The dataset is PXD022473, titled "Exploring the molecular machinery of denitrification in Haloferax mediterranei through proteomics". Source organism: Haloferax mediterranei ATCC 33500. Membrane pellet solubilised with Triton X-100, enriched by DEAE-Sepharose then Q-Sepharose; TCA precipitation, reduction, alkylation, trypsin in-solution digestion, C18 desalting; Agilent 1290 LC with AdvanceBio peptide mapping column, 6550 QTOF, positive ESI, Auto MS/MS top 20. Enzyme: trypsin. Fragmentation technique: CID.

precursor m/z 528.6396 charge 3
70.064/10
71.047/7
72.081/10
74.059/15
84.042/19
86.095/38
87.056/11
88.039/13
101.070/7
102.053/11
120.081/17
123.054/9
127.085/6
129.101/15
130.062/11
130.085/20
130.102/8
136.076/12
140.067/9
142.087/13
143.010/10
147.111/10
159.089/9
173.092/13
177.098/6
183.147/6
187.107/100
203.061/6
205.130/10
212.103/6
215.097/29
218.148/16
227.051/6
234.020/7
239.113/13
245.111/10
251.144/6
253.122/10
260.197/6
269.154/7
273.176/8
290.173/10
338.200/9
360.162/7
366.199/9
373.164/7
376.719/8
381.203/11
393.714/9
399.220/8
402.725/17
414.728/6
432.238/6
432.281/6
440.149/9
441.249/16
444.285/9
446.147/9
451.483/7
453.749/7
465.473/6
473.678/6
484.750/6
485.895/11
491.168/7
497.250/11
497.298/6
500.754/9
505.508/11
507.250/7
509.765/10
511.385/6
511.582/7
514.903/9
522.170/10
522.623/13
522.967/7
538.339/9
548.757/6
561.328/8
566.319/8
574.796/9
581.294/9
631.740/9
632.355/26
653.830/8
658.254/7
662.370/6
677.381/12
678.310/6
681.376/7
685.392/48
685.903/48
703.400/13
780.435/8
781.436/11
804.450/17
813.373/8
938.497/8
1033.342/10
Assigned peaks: 70.064 = Imm-P, 72.081 = Imm-V, 74.059 = y1^2, 86.095 = Imm-L/I, 88.039 = a1, 129.101 = y1-H2O, 130.085 = y1-NH3, 147.111 = y1, 187.107 = a2, 260.197 = y2, 393.714 = y8-H2O^2, 402.725 = y8^2, 432.238 = b9-H2O^2, 432.281 = y4, 441.249 = b9^2, 522.623 = prec-H2O^3, 561.328 = y5, 632.355 = y6, 653.830 = b14-H2O^2, 681.376 = b7, 685.392 = y14^2, 703.400 = y7, 780.435 = b8, 804.450 = y8
Possible sequences:
  DVGVRGPVTAAETAIK	probable
Mods: none
Elemental formula: C68H118N20O23
Precursor mass error: +18.3 ppm
Matched intensity: 38%
Bonds covered: 9 of 15
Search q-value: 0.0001
Organism: Haloferax mediterranei
Precursor neutral mass: 1582.897 Da